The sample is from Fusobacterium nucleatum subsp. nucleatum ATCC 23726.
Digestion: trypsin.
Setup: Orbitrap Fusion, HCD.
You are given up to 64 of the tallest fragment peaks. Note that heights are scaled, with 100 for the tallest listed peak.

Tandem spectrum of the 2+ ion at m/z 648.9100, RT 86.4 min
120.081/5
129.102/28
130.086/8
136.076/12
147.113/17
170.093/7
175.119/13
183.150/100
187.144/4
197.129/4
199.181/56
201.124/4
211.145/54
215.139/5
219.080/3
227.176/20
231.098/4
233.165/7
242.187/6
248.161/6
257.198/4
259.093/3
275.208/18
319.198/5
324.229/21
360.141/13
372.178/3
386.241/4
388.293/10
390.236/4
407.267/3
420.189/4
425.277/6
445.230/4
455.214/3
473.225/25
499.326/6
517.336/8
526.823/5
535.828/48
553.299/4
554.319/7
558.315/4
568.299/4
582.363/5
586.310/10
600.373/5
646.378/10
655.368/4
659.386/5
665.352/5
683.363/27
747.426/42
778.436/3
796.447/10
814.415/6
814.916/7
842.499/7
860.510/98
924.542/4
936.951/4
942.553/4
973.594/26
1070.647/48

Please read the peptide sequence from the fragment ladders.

The precursor m/z of 648.9100 at charge 2+ translates to a neutral mass of 1295.805 Da.

Series: y; read from: C-terminus; start: water plus a proton (19.018):
y1 147.113: +128.095 = K
y2 275.208: +128.095 = K
y3 388.293: +113.085 = L/I
y4 517.336: +129.043 = E
y5 646.378: +129.042 = E
y6 747.426: +101.048 = T
y7 860.510: +113.084 = L/I
y8 973.594: +113.084 = L/I
y9 1070.647: +97.053 = P
From the end of the y ladder to the whole peptide (MH+): 226.17 = a mass that would fit L/I + L/I

For the b series, read from the N-terminus and start from a proton (1.007):
b2 227.176: +226.169 = a mass that would fit L/I + L/I
b3 324.229: +97.053 = P

Result: [226.169 Da]PLLTEELKK, incomplete where a mass is shown. L is written for L/I.

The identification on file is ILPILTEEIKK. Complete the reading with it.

IL weighs 226.168, for the gap of 226.169.
Its calculated mass is 1295.806 Da, and the precursor gives 1295.805.

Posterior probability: 99%
Explained peaks: y1+ = 147.113 | y2+ = 275.208 | y3+ = 388.293 | y4+ = 517.336 | y5+ = 646.378 | y6+ = 747.426 | y7+ = 860.510 | y8+ = 973.594 | y9+ = 1070.647 | y9++ = 535.828 | b2+ = 227.176 | b3+ = 324.229 | y1-H2O+ = 129.102 | y1-NH3+ = 130.086 | y2-H2O+ = 257.198 | y4-H2O+ = 499.326 | y7-H2O+ = 842.499 | y9-H2O++ = 526.823 | a2+ = 199.181 | int. LP-CO = 183.150 | int. LT-CO = 187.144 | int. LT-H2O = 197.129 | int. LP = 211.145 | int. LT = 215.139 | int. TE = 231.098 | int. IK = 242.187 | int. EE = 259.093 | int. TEE = 360.141 | int. EEI = 372.178 | int. PILT = 425.277 | int. LTEE = 473.225 | int. PILTE = 554.319 | int. PILTEE = 683.363